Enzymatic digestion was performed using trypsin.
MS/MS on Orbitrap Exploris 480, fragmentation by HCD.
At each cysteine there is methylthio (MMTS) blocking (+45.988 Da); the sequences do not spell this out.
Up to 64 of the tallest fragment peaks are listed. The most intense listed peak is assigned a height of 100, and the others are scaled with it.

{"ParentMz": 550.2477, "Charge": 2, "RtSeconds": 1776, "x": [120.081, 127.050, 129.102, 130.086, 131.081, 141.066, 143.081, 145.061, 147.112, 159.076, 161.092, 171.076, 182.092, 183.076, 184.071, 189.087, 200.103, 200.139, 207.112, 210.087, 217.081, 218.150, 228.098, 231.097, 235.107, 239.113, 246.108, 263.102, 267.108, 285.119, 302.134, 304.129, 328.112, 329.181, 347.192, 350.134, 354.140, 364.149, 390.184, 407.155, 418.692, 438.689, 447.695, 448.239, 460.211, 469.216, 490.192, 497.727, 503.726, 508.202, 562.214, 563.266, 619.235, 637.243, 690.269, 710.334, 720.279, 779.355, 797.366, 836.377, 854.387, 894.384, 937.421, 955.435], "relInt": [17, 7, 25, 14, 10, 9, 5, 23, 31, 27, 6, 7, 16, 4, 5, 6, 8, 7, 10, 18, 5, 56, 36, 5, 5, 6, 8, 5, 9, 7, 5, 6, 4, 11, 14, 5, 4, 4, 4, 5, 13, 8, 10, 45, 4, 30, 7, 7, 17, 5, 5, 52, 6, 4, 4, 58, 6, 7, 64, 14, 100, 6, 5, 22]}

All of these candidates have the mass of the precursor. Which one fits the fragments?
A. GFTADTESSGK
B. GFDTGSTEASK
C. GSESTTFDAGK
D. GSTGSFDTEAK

D
How many b and y ions does each candidate match? 1 for A, 1 for B, 3 for C and 11 for D.

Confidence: 0.99
Fragment matches: 854.387 y8, 797.366 y7, 710.334 y6, 218.150 y2, 563.266 y5, 448.239 y4, 228.098 b3-H2O, 147.112 y1, 469.216 y9-H2O^2, 159.076 int(TG), 129.102 y1-H2O, 145.061 b2, 955.435 y9, 120.081 Imm-F, 130.086 y1-NH3, 347.192 y3, 836.377 y8-H2O, 418.692 y8-H2O^2, 329.181 y3-H2O, 131.081 int(TG-CO), 207.112 int(SF-CO), 141.066 int(TG-H2O), 246.108 b3, 127.050 b2-H2O, 171.076 int(ST-H2O), 285.119 b4-H2O, 200.139 y2-H2O, 779.355 y7-H2O, 189.087 int(ST), 161.092 int(ST-CO), 231.097 int(TE), 350.134 int(SFD), 235.107 int(SF), 937.421 y9-H2O, 302.134 int(TEA), 217.081 int(DT), 263.102 int(FD), 407.155 int(GSFD), 390.184 y7-H2O^2, 364.149 int(FDT)